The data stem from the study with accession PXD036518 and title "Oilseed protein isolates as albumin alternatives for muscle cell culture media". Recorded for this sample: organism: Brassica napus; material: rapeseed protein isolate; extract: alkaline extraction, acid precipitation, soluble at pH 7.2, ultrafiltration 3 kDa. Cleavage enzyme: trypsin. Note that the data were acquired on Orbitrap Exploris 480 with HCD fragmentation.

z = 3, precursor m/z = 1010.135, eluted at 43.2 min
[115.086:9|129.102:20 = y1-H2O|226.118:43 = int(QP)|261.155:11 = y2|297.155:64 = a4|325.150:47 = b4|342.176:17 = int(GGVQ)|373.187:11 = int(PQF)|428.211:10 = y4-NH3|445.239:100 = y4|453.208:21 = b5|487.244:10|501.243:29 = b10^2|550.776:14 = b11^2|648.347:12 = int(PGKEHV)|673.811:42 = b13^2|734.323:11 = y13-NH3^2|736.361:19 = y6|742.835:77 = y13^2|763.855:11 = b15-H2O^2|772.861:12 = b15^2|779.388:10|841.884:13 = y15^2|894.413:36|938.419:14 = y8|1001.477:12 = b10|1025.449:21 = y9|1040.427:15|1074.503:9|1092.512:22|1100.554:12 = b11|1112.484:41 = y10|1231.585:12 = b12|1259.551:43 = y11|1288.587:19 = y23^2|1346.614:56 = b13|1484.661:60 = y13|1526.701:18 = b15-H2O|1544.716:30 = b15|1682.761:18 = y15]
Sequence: [-17.0265]-QGGVQPGKEHVMDPTPQFSSSDYQPSNK
Estimated probability: 90%
Modified residues: cyclisation to pyroglutamate on the N-terminus
Chemical formula: C130H194N36O46S
Matched intensity: 89%
Bond coverage: 14 of 27
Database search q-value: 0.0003
Observed mass: 3027.383 Da
Order taken from the database: Q1-V4, P6-H10, P14-T15, P16-Q17, S21-D22, Y23-Q24, P25-S26, N27-K28